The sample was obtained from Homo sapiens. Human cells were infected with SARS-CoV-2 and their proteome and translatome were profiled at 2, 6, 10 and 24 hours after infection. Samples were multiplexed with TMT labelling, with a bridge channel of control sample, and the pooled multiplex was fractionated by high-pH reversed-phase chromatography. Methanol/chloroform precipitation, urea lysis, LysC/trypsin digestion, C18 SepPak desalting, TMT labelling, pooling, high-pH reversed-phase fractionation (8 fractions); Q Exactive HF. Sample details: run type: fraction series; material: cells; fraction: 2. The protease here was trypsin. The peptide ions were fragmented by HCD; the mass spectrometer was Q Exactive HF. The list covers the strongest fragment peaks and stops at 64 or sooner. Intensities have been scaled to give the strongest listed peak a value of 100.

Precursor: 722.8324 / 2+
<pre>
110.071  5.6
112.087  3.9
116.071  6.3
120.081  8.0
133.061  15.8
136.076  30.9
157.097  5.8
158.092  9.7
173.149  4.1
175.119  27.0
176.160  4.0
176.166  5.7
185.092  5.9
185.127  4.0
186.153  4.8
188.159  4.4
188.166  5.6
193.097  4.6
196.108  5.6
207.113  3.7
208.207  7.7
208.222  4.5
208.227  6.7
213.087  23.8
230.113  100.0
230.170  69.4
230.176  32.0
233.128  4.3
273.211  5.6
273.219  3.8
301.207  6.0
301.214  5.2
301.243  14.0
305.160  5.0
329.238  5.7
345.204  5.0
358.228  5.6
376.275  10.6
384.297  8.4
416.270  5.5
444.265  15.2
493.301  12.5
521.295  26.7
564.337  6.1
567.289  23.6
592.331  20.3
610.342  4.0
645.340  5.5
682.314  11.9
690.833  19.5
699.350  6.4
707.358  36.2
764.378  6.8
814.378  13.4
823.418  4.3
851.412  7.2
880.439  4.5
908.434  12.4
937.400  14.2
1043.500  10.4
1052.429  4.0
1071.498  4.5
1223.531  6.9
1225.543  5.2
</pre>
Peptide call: [TMT6plex]-VDGM[Oxidation]DDASSFR - high
Mods: a TMT 6/10/11-plex tag on the N-terminus and oxidation on M4; Theoretical neutral mass: 1443.6503 Da; Precursor error: -0.0 ppm; Protein match: Unconventional myosin-Ia (MYO1A, Q9UBC5); Protein positions: 235-245; Precursor neutral mass: 1443.650 Da; Order not fixed by the main ion series: G3-D5, A7-F10
Annotated peaks: 175.12 -> y1, 567.29 -> y5, 682.31 -> y6, 329.24 -> b1, 444.27 -> b2, 158.09 -> y1-NH3, 305.16 -> y2-NH3, 937.40 -> y9-CH4SO, 1052.43 -> y10-CH4SO, 699.35 -> b5-CH4SO, 814.38 -> b6-CH4SO, 301.24 -> a1, 416.27 -> a2, 690.83 -> precursor-CH4SO²⁺, 112.09 -> Imm-R-NH3, 120.08 -> Imm-F, 230.17 -> tag ion